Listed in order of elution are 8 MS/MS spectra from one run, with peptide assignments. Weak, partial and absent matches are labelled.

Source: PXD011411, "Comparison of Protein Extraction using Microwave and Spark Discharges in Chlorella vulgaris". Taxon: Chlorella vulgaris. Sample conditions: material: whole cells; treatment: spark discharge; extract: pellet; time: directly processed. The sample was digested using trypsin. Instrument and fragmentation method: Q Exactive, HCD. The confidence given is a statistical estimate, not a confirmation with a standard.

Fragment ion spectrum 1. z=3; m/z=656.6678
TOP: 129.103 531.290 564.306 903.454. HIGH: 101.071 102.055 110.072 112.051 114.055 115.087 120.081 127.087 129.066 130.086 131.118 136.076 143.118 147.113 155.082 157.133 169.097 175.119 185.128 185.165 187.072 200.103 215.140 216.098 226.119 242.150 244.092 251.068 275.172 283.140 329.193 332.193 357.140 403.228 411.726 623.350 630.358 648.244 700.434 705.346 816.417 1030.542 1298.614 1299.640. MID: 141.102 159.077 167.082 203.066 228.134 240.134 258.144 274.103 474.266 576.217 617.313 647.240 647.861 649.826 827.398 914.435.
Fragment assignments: immonium Q (101.07), immonium H (110.07), y1-H2O (129.10), y1-NH3 (130.09), y1 (147.11), b2 (242.15), y12 2+ (649.83), y13-NH3 2+ (705.35), y7 (827.40), y8 (914.44), y12 (1298.61)
Peptide call: LQDALQPSSLSVQNDSHK as its M+1 isotope (65%); alternatively QGFEGLTERIAEYQAQK (10%)
The evidence is split between these peptides.

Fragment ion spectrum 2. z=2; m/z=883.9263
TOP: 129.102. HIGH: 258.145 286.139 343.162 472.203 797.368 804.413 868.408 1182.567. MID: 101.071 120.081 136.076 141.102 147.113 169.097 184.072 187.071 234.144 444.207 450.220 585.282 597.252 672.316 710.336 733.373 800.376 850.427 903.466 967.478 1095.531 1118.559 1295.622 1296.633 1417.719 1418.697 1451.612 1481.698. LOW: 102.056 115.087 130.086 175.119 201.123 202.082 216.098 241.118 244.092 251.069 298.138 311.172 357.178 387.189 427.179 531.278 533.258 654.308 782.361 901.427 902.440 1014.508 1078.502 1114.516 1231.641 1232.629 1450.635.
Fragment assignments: immonium Q (101.07), immonium E (102.06), a1 (129.10), y1-NH3 (130.09), y1 (147.11), int. EG (187.07), int. LS (201.12), int. SQ (216.10), y2 (234.14), a2 (258.15), b2 (286.14), b3 (343.16), int. GELS (387.19), a4 (444.21), y4 (450.22), b4 (472.20), y5-CH4SO (533.26), b5 (585.28), y5 (597.25), b6-H2O (654.31), b6 (672.32), y6 (710.34), y7-CH4SO (733.37), b7-H2O (782.36), y7 (797.37), b7 (800.38), y8-CH4SO (804.41), y8 (868.41), y9 (967.48), y10-NH3 (1078.50), y10 (1095.53), y11-CH4SO (1118.56), y11 (1182.57), y12-CH4SO (1231.64), y14-CH4SO (1417.72), y14 (1481.70)
Peptide call: [Carbamidomethyl]-VEGELSQVASLM[Oxidation]SESK (75%)

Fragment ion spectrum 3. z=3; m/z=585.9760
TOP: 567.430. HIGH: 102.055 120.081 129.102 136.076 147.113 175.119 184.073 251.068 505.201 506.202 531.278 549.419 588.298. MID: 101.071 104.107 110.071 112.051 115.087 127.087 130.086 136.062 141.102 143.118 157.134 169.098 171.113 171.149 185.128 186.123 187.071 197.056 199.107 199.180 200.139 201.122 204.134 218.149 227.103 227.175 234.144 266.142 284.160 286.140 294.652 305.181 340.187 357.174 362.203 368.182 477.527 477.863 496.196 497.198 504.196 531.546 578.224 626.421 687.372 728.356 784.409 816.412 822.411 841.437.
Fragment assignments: immonium E (102.06), y1-H2O (129.10), y1-NH3 (130.09), a2 (143.12), y1 (147.11), b2 (171.11), y5 2+ (266.14), b3 (286.14), y3 (305.18), b4 (357.17), y5 (531.28), y7 (687.37), y15-H2O 2+ (784.41), y8 (816.41), b8 (841.44)
Peptide call: IGDAIKD[Carbamidomethyl]AVEGVPEGTK (45%); alternatively IGDAIK[Carbamidomethyl]DAVEGVPEGTK (25%)
The site of the modification is ambiguous.

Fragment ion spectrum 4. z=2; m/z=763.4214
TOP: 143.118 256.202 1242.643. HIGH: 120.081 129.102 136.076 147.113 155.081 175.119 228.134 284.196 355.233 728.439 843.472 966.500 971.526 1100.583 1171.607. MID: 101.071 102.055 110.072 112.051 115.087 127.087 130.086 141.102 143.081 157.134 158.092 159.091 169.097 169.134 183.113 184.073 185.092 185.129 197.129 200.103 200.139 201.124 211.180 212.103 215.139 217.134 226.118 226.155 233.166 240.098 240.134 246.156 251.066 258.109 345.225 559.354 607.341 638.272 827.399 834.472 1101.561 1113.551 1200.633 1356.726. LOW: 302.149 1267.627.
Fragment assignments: immonium Q (101.07), immonium E (102.06), int. AA-CO (115.09), int. AA (143.08), a1 (143.12), int. LA-CO (157.13), y1-NH3 (158.09), y1 (175.12), int. LA (185.13), int. AQ (200.10), int. EQ-H2O (240.10), y2 (246.16), a2 (256.20), int. EQ (258.11), b2 (284.20), y3 (345.23), b3 (355.23), y7 (728.44), y8 (843.47), y9 (971.53), y11 (1171.61), y12 (1242.64)
Peptide call: [Carbamidomethyl]-LLAAEQDAQAIVAR (50%)

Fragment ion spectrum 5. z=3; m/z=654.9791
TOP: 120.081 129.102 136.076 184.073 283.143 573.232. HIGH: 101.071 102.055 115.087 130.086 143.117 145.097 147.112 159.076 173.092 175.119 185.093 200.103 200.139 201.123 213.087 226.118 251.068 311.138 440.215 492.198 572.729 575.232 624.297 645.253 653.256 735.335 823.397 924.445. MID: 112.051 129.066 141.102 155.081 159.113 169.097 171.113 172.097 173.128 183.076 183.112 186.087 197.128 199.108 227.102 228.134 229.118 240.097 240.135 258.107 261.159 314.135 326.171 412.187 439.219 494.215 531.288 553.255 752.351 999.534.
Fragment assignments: immonium Q (101.07), immonium E (102.06), immonium F (120.08), y1-H2O (129.10), y1-NH3 (130.09), immonium Y (136.08), y1 (147.11), a2 (283.14), b2 (311.14), int. TPD (314.14), int. PDL (326.17), b3 (412.19), y3 (439.22), y4 (553.26), y5 (624.30), y6-NH3 (735.34), y6 (752.35), y7 (823.40), y8 (924.45)
Peptide call: YFTPDLN[Deamidated]SVTAQANYEK as its M+1 isotope (60%); alternatively YFTPDLNSVTAQANYEK as its M+2 isotope (30%)
Deamidation and a 13C precursor both add about 1 Da.

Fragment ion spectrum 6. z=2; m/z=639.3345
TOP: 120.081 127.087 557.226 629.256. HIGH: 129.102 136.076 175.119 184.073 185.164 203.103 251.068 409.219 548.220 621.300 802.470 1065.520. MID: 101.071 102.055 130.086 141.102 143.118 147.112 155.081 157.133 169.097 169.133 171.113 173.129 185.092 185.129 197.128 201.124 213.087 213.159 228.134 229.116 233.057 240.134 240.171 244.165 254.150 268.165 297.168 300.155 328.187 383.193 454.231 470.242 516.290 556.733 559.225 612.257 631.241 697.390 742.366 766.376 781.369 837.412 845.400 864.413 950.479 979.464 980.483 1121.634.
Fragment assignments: immonium E (102.06), immonium F (120.08), y1 (175.12), a2 (185.16), b2 (213.16), b3 (328.19), y3 (409.22), y6 (766.38), y7 (837.41), y9 (1065.52)
Peptide call: VLDLAELDFSR (70%)

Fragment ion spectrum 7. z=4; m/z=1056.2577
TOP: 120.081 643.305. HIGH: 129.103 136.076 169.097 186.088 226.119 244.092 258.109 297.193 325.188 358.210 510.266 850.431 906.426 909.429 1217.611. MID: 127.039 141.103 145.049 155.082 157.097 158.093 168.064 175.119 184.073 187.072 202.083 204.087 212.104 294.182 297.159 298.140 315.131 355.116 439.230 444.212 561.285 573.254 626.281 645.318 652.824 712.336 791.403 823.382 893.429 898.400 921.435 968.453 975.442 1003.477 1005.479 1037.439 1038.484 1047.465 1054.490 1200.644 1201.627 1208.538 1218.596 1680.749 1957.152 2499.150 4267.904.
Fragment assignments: immonium F (120.08), y1-H2O (129.10), immonium Y (136.08), b2-H2O (184.07), b2 (202.08), int. EGG (244.09), b3-H2O (297.16), b3-NH3 (298.14), y3 (358.21), b4 (444.21), y10 2+ (510.27), b5 (573.25), y13 2+ (652.82), y9 (906.43), b17 2+ (909.43), b19-H2O 2+ (1038.48), y12 (1217.61)
Peptide call: NSIEELGSPDKFLSDNAYLLGESTSFTSPTLSEGGFAPNK as its M+2 isotope (55%); alternatively NSIEELGSPDKFLSDN[Deamidated]AYLLGESTSFTSPTLSEGGFAPNK as its M+1 isotope (5%)
Deamidation and a 13C precursor both add about 1 Da.

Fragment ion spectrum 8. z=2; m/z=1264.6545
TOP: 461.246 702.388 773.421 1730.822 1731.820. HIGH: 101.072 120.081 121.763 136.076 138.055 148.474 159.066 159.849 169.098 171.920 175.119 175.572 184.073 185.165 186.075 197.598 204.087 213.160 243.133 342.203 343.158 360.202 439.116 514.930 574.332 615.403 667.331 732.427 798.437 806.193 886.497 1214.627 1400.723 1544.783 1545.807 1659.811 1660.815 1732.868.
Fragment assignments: immonium Q (101.07), y1 (175.12), a2 (185.17), b2 (213.16), int. LE (243.13), b3 (342.20), int. LDN (343.16), y3 (360.20), y4 (461.25), y5 (574.33), b6-NH3 (667.33), y6 (702.39), y7 (773.42), y8 (886.50), y11 (1214.63), y13 (1400.72), y15 (1544.78), y16 (1659.81), y16 13C (1660.82)
Peptide call: VLELDNIADGSSVQEALAQITGQR as its M+1 isotope (95%)
Explained intensity: 51%